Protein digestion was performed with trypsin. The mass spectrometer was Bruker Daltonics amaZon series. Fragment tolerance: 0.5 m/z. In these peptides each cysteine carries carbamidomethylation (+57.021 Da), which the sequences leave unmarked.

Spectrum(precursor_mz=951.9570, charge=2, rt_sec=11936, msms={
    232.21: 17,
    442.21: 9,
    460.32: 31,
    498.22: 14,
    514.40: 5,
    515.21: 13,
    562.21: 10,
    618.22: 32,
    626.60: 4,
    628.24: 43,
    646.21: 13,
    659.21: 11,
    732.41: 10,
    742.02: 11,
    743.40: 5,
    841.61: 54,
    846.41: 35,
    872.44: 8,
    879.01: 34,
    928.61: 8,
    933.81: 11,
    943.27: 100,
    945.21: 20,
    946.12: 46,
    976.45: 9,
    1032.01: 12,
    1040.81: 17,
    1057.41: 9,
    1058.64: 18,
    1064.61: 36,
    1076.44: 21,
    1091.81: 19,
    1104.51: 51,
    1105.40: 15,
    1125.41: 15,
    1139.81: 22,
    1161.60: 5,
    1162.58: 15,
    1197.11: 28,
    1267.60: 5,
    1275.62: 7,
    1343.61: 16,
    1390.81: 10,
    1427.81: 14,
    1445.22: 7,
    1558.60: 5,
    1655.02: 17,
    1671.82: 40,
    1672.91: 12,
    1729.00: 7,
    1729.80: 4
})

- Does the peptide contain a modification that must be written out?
  No, none to report.

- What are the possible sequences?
  #1 ADVIDDIWEDLGTDIGR (confident)

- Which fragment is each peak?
  y2: 232.21
y4-18: 442.21
y4: 460.32
b5: 514.40
y6: 618.22
y8: 846.41
b8: 928.61
prec-18(2+): 943.27
b9: 1057.41
y10: 1161.60
b11-18: 1267.60
b14: 1558.60
b15: 1671.82
b15 iso1: 1672.91
b16: 1729.00
b16 iso1: 1729.80

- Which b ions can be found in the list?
  b5, b8, b9, b14, b15 and b16.

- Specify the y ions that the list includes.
  y2, y4, y6, y8 and y10.

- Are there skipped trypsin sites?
  No site was missed.